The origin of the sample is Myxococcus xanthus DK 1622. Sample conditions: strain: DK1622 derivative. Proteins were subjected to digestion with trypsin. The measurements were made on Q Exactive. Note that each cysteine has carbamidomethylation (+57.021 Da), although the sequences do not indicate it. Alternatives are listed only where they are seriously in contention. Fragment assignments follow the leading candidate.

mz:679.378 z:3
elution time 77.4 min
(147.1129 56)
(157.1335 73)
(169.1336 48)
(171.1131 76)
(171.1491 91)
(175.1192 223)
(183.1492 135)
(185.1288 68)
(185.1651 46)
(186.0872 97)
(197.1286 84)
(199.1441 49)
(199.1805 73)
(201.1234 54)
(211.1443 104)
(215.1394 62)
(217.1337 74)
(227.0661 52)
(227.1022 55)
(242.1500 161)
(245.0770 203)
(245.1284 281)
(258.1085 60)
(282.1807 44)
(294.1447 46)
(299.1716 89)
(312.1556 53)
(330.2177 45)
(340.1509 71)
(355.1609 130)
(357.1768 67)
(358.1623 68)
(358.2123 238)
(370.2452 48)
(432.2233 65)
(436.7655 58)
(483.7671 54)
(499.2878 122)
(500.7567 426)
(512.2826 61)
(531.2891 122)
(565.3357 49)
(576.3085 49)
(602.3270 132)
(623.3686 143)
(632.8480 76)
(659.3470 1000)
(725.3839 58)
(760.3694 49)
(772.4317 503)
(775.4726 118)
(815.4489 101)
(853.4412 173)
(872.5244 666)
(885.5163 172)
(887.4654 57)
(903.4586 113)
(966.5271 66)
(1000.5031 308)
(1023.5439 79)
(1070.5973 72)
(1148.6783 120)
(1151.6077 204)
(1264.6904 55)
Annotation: 175.1192: y_1 +R, 432.2233: y_3 +QE, 531.2891: y_4 +V, 602.3270: y_5 +A, 659.3470: y_6 +G, 772.4317: y_7 +L, 885.5163: y_8 +L, 1070.5973: y_10 +GQ, 370.2452: b_3 +KLQ, 499.2878: b_4 +E, 725.3839: b_6 +PE, 853.4412: b_7 +Q, 966.5271: b_8 +L, 483.7671: b_8 2+, 1023.5439: b_9 +G, 512.2826: b_9 2+, 1151.6077: b_10 +Q, 576.3085: b_10 2+, 1264.6904: b_11 +L, 632.8480: b_11 2+, 242.1500: int LGA, 299.1716: int QLG, 355.1609: int QEP, 357.1768: int VQE
Best hit: KLQEPEQLGQLLGAVQER - 99%
Modified residues: none
Monoisotopic mass: 2035.1062 Da
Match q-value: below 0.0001
Organism: Myxococcus xanthus
Observed mass: 2035.112 Da
Residues the ladder does not order: K1-Q3, P5-E6, Q16-E17
Probable co-eluting peptide: EDLQPPLGFTLK, 2+, precursor 679.38. Ions: 147.1129: y_1, 245.0770: b_2, 358.1623: b_3, 565.3357: y_5, 775.4726: y_7, 872.5244: y_8